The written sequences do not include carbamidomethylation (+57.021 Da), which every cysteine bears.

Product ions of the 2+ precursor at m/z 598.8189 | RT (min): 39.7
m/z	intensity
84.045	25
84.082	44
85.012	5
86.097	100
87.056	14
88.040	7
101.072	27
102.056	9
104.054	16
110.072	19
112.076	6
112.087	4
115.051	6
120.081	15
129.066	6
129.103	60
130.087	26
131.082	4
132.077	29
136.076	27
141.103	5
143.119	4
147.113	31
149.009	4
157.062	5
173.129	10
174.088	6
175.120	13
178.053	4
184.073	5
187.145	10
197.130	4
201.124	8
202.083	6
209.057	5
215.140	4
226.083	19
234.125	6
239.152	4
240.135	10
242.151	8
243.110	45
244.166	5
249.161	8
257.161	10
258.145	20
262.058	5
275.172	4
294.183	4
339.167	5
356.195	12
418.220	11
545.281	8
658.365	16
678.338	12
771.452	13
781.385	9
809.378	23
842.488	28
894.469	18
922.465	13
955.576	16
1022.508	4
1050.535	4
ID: NFRPYMLQK
Reliability: near certain, 98%
Chemical formula: C55H85N15O13S | Matched intensity: 56% | Protein: Putative phosphoglucomutase (pgm, A0A6G7GY81) | Location: 375-383 | Taxon: Kuenenia stuttgartiensis | Stretches of unproven order: N1-R3, P4-Y5
Fragment matches:
84.045	25	imm. Q-NH3
84.082	44	imm. K-NH3
85.012	5	n/a
86.097	100	imm. L/I
87.056	14	a1
88.040	7	n/a
101.072	27	imm. Q
102.056	9	n/a
104.054	16	imm. M
110.072	19	n/a
112.076	6	n/a
112.087	4	imm. R-NH3
115.051	6	n/a
120.081	15	imm. F
129.066	6	n/a
129.103	60	y1-H2O
130.087	26	y1-NH3
131.082	4	n/a
132.077	29	n/a
136.076	27	imm. Y
141.103	5	n/a
143.119	4	n/a
147.113	31	y1
149.009	4	n/a
157.062	5	n/a
173.129	10	n/a
174.088	6	n/a
175.120	13	n/a
178.053	4	n/a
184.073	5	n/a
187.145	10	n/a
197.130	4	n/a
201.124	8	n/a
202.083	6	n/a
209.057	5	n/a
215.140	4	n/a
226.083	19	n/a
234.125	6	a2
239.152	4	n/a
240.135	10	n/a
242.151	8	n/a
243.110	45	n/a
244.166	5	n/a
249.161	8	n/a
257.161	10	y2-H2O
258.145	20	y2-NH3
262.058	5	n/a
275.172	4	y2
294.183	4	n/a
339.167	5	n/a
356.195	12	n/a
418.220	11	b3
545.281	8	n/a
658.365	16	n/a
678.338	12	b5
771.452	13	n/a
781.385	9	a6
809.378	23	b6
842.488	28	n/a
894.469	18	a7
922.465	13	b7
955.576	16	n/a
1022.508	4	n/a
1050.535	4	n/a
Likely interfering peptide: NQIAILQNQR (2+, m/z 599.34): y1 175.12, b2 243.11, b3 356.20, y4 545.28, y5 658.37, y6 771.45, y7 842.49, y8 955.58

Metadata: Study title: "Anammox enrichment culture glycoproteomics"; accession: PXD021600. The study covers Candidatus Kuenenia stuttgartensis and Candidatus Brocadia sapporoensis. Digested with trypsin. How were the spectra acquired? On Q Exactive, using HCD.